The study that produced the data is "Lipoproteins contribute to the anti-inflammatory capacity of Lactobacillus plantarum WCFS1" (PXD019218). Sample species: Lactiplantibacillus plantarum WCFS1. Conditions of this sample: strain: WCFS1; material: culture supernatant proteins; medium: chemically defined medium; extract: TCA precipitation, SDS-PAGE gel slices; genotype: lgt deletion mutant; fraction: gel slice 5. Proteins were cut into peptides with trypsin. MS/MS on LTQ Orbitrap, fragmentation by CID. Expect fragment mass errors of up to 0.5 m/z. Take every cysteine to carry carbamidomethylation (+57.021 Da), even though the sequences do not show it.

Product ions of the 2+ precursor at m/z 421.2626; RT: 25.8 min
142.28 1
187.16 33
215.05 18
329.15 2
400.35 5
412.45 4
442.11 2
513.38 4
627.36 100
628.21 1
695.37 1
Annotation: a2 (187.16), b2 (215.05), b3 (329.15), y4 (400.35), precursor-18^2+ (412.45), y5 (513.38), y6 (627.36), y6 13C (628.21), b7 (695.37)
First choice: TINIPGVK
Match probability: 99%
Modifications: none | Formula: C38H68N10O11 | Error: +4.4 ppm | Matched intensity: 98% | From protein: Extracellular protein,gamma-D-glutamate-meso-diaminopimelate muropeptidase (lp_3421, F9UUA0) | Residues: 85-92 | Organism: Lactiplantibacillus plantarum | Measured neutral mass: 840.511 Da | Residues the ladder does not order: T1-I2, P5-V7